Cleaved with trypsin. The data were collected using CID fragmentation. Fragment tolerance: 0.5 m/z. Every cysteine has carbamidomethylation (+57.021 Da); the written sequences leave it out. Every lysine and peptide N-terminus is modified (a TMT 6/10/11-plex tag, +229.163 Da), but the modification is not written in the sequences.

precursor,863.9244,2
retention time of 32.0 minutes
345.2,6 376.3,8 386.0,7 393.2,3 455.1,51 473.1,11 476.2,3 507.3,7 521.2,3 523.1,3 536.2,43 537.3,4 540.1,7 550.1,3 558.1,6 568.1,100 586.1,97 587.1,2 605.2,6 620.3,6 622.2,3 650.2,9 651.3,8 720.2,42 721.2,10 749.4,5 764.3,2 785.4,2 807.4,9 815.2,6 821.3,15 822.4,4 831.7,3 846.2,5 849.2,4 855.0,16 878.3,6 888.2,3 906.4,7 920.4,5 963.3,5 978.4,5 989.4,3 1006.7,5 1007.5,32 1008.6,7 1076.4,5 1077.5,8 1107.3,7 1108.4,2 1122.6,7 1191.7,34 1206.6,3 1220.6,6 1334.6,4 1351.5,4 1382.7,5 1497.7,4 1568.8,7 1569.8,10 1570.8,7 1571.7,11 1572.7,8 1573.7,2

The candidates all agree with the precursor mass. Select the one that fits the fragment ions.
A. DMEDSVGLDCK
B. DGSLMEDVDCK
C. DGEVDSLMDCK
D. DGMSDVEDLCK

Choose A, DMEDSVGLDCK.

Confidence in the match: 0.99
Fragment assignments: {"y1": 376.3, "y2": 536.2, "y4": 764.3, "y5": 821.3, "y6": 920.4, "y7": 1007.5, "y8": 1122.6, "y10": 1382.7, "b1": 345.2, "b2": 476.2, "b3": 605.2, "b4": 720.2, "b5": 807.4, "b6": 906.4, "b7": 963.3, "b8": 1076.4, "b9": 1191.7, "b10": 1351.5, "y7-H2O": 989.4, "precursor-H2O++": 855.0, "y2 13C": 537.3, "b4 13C": 721.2, "y5 13C": 822.4, "y7 13C": 1008.6}